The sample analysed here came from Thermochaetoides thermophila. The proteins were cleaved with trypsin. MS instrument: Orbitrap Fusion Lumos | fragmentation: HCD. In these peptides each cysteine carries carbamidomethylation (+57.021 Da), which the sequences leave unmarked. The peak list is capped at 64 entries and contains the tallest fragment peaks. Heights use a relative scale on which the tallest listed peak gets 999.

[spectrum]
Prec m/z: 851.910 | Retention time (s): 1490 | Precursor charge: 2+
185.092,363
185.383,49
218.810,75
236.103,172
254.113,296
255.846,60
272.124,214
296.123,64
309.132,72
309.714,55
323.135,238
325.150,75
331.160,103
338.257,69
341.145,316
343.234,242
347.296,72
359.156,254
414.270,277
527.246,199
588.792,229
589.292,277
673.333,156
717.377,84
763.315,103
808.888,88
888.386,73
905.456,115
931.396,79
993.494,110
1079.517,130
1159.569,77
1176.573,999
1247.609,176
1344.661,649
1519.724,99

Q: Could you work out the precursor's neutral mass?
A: 1701.805 Da. Working: subtract the proton mass 1.00728 from the m/z, then multiply by 2.

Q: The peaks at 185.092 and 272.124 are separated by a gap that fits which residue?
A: The residue matching the gap of 87.032 is serine (S), residue mass 87.032.

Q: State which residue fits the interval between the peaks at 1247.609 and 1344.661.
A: The residue mass of proline (P) is 97.053, which matches the gap of 97.052.

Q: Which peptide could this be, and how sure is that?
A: {"SPSSPAPSSSTSTDAPVK": "secure"}

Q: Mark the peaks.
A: y_3 +PVK 343.234 | y_4 +A 414.270 | y_7 +STD 717.377 | y_9 +ST 905.456 | y_11 +SS 1079.517 | y_12 +P 1176.573 | y_12^2+ 588.792 | y_13 +A 1247.609 | y_14 +P 1344.661 | b_2 +SP 185.092 | b_3 +S 272.124 | b_4 +S 359.156 | b_6 +PA 527.246 | b_3-H2O 254.113 | b_4-H2O 341.145 | a_4 331.160 | y_12^2+ M+1 589.292

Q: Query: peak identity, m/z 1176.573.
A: Ion: y_12. m/z: 1176.573. Corresponds to the last 12 residues (PSSSTSTDAPVK), charge 1+.

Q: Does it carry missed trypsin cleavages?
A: There are none.

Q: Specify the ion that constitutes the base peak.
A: The ion y_12 gives the peak at m/z 1176.573; it corresponds to the last 12 residues (PSSSTSTDAPVK), charge 1+.